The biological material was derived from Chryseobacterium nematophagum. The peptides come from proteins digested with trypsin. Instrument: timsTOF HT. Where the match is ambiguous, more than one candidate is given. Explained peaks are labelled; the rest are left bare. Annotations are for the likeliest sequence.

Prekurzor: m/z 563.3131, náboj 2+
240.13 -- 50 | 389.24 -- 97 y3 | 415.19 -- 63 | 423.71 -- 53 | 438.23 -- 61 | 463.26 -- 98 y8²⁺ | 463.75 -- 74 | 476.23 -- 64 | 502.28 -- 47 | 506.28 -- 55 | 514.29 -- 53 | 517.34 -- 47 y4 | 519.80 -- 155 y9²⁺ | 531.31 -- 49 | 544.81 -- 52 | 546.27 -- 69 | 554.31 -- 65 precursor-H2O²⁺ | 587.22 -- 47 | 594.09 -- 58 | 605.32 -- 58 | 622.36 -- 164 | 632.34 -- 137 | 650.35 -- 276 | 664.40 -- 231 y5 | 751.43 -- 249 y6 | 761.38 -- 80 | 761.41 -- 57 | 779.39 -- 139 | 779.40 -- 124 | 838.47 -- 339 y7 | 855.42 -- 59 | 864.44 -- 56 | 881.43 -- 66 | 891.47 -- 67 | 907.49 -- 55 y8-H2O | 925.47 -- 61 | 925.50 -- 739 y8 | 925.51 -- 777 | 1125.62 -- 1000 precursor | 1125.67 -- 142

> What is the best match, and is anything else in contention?
1. SLSSSFKIEK - 0.99

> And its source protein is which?
ABC transporter ATPase (D1631_04350, A0A3M7TCE0), residues 50 to 59; the same sequence is also encoded elsewhere (other genes: 1).

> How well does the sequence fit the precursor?
Theoretical m/z = 563.3111, thus error = +3.5 ppm.

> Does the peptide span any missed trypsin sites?
Count: 1. Location: after K7.